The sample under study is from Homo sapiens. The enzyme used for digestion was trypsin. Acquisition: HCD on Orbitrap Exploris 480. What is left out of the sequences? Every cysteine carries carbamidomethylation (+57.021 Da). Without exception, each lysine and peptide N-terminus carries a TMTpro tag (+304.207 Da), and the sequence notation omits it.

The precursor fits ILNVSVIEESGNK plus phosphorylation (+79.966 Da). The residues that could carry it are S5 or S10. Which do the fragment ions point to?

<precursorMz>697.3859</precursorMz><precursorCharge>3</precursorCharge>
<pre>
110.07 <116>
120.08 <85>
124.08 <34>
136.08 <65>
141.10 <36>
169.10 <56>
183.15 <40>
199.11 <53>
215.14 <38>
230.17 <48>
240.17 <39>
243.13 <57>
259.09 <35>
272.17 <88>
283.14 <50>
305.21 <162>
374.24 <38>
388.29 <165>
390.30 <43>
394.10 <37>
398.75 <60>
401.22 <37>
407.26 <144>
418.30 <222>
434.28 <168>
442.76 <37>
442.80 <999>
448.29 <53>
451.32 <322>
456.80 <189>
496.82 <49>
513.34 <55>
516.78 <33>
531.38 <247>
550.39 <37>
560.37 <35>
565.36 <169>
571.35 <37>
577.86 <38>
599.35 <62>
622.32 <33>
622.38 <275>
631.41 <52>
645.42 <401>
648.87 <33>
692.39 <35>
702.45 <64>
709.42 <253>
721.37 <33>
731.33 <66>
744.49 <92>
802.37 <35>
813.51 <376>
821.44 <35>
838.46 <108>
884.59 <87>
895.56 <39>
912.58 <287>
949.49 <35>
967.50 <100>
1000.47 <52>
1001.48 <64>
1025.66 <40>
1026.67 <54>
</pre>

Modified at S5: ILNVS(+79.97)VIEESGNK. Fits S5, not S10: y4 at 709.42, y5 at 838.46 and y6 at 967.50.

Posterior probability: 0.99
Peak annotations: 451.32 (y1) | 565.36 (y2) | 622.38 (y3) | 709.42 (y4) | 838.46 (y5) | 967.50 (y6) | 418.30 (b1) | 531.38 (b2) | 645.42 (b3) | 744.49 (b4) | 692.39 (y4-NH3) | 821.44 (y5-NH3) | 949.49 (y6-H2O) | 813.51 (b5-H3PO4) | 912.58 (b6-H3PO4) | 1025.66 (b7-H3PO4) | 390.30 (a1) | 215.14 (internal IE-CO) | 243.13 (internal IE) | 259.09 (internal EE) | 305.21 (cleaved tag)